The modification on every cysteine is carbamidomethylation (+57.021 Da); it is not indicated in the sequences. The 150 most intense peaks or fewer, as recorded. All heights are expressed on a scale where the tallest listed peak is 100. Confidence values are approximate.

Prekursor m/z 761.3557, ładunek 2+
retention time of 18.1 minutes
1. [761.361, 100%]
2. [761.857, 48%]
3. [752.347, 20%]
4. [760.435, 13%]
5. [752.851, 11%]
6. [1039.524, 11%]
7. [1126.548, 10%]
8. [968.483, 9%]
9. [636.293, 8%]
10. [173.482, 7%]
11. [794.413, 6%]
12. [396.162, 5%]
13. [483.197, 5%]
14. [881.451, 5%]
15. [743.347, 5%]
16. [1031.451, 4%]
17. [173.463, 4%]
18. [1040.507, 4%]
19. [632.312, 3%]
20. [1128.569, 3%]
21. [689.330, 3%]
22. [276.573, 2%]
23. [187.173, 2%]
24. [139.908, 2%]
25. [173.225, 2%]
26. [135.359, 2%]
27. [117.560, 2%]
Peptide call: SGGGHSASSFGVQTSR
Conf.: 0.99
Close rivals: nothing close
Theoretical neutral mass: 1520.6968 Da
Precursor error: +0.0 ppm
Explained intensity: 81%
Cleavages seen: 8 of 15
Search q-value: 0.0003
Protein match: RNA-binding protein (dri1, B6K2B3)
Residues: 545-560
Organism: Schizosaccharomyces japonicus
Neutral mass: 1520.697 Da
Peak identities: [(794.413, "y7"), (881.451, "y8"), (968.483, "y9"), (1039.524, "y10"), (1126.548, "y11"), (632.312, "y12++"), (689.330, "y14++"), (396.162, "b5"), (483.197, "b6"), (1031.451, "b12"), (752.347, "precursor-H2O++"), (761.361, "precursor++"), (752.851, "precursor-H2O++ 13C"), (761.857, "precursor++ 13C")]

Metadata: Material from Schizosaccharomyces japonicus was analysed. Sample conditions: material: vegetative cells; genotype: Pab2-TurboID fusion; treatment: bait: Pab2-TurboID proximity labeling; extract: streptavidin enrichment of biotinylated proteins. Digestion protease: trypsin. Peptides were fragmented with HCD and the spectra were recorded on Orbitrap Fusion.